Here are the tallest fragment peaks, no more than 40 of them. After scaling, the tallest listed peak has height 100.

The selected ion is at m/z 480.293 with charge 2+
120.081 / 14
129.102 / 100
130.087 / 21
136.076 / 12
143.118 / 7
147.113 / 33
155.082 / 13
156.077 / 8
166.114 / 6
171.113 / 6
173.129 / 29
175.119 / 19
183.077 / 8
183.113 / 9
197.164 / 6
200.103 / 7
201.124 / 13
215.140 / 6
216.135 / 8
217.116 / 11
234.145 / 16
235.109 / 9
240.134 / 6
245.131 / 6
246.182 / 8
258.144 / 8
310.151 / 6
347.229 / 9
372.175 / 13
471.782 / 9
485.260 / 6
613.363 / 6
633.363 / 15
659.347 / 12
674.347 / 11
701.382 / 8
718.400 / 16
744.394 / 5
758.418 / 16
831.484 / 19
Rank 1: KLEEILSK
Confidence: 99%
Close rivals: none
Elemental formula: C43H78N10O14
Calculated mass: 958.5699 Da
Intensity explained: 48%
Source protein: Golgi SNAP receptor complex member 1 (GOS1, A0ABP0BJH9)
Precursor neutral mass: 958.571 Da
Order not shown by the fragments: E3-I5
Peak identities: 129.102 y1-H2O, 130.087 y1-NH3, 147.113 y1, 216.135 y2-H2O, 217.116 y2-NH3, 234.145 y2, 347.229 y3, 372.175 int(LEE), 471.782 parent-NH3 2+, 485.260 int(LEEI), 718.400 y6, 831.484 y7

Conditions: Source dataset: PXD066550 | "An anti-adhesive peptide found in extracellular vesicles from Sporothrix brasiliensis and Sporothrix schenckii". Sample source (organism): Sporothrix sp. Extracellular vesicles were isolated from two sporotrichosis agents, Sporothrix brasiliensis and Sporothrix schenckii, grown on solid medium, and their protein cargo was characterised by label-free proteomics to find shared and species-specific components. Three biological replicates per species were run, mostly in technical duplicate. enzyme=trypsin. MS/MS on Orbitrap Exploris 480, fragmentation by HCD.